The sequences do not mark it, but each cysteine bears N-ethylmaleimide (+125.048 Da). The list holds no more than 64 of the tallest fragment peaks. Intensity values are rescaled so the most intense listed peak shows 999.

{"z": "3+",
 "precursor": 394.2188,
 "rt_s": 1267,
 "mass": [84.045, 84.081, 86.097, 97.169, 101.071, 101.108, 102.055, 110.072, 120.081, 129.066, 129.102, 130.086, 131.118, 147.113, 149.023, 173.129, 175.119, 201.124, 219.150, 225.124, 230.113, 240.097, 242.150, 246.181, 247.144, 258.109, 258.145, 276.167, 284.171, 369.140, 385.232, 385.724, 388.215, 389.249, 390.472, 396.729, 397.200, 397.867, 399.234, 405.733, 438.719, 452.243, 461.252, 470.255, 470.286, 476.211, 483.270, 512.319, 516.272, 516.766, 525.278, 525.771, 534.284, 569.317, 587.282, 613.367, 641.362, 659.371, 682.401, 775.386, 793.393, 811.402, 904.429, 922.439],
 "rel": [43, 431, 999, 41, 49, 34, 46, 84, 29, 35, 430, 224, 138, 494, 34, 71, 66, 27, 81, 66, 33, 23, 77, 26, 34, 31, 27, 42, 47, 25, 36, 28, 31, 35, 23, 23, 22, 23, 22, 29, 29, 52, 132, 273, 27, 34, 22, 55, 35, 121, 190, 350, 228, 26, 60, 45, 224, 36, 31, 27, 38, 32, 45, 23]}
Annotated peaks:
immonium E-H2O: 84.045
immonium K-NH3: 84.081
immonium L/I: 86.097
immonium Q: 101.071
immonium K: 101.108
immonium E: 102.055
immonium H: 110.072
y1-H2O+: 129.102
y1-NH3+: 130.086
y1+: 147.113
b2-NH3+: 225.124
int(QE-CO): 230.113
int(QE-H2O): 240.097
b2+: 242.150
int(QE): 258.109
y2+: 284.171
p-H2O+++: 388.215
y6-H2O++: 396.729
int(IRE): 399.234
y6++: 405.733
y7-H2O++: 461.252
y7++: 470.255
y8-H2O++: 525.278
y8-NH3++: 525.771
y8++: 534.284
y4+: 569.317
y5+: 682.401
Possible sequences:
1. LQEQIREHK, probability 99%
Precursor mass error: -1.2 ppm | Explained intensity: 72% | Bonds covered: 7 of 8 | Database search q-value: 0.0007 | Protein match: Short stop, isoform H (shot, A1Z9J3) | Position in protein: 5340-5348 | Organism: Drosophila melanogaster

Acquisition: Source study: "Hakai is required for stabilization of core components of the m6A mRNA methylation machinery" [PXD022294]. Sample: Drosophila melanogaster. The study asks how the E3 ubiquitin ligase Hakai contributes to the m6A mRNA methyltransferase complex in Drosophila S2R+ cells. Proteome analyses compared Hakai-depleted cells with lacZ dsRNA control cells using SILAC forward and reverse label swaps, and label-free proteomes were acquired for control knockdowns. The sample: strain: S2R+; material: cells; genotype: control knockdown (lacZ dsRNA). Protein cleavage by trypsin. Instrument: Q Exactive Plus (fragmentation by HCD).